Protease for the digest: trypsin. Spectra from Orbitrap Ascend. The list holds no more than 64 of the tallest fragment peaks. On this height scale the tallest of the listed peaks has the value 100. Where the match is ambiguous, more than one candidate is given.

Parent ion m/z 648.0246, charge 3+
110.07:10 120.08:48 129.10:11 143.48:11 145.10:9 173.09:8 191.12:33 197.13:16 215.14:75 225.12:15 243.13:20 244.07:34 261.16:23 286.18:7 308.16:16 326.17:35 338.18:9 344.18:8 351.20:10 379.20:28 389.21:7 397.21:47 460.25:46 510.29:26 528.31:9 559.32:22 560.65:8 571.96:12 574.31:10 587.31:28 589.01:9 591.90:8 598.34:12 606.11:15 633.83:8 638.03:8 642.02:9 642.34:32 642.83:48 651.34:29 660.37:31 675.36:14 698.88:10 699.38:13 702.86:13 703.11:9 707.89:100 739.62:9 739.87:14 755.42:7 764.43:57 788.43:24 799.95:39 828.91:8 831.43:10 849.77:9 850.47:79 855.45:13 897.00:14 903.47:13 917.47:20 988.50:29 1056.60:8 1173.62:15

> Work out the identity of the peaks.
* 261.16 = y2
* 389.21 = y3
* 460.25 = y4
* 559.32 = y5
* 660.37 = y6
* 788.43 = y7
* 917.47 = y8
* 988.50 = y9
* 1173.62 = y10
* 587.31 = y10++
* 651.34 = y11++
* 707.89 = y12++
* 764.43 = y13++
* 799.95 = y14++
* 850.47 = y15++
* 243.13 = b2
* 344.18 = b3
* 528.31 = b5
* 129.10 = y1-H2O
* 642.83 = y11-NH3++
* 698.88 = y12-H2O++
* 699.38 = y12-NH3++
* 755.42 = y13-H2O++
* 225.12 = b2-H2O
* 326.17 = b3-H2O
* 397.21 = b4-H2O
* 510.29 = b5-H2O
* 215.14 = a2
* 642.02 = precursor-H2O+++
* 145.10 = internal-TA-CO
* 173.09 = internal-TA
* 286.18 = internal-LTA

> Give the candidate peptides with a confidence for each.
ELTALLQK[+57.0215]AEQTVAQNK (90%)

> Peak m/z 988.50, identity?
Assignment for m/z 988.50: y9, i.e. the last 9 residues (AEQTVAQNK), charge 1+.

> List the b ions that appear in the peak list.
b2, b3 and b5.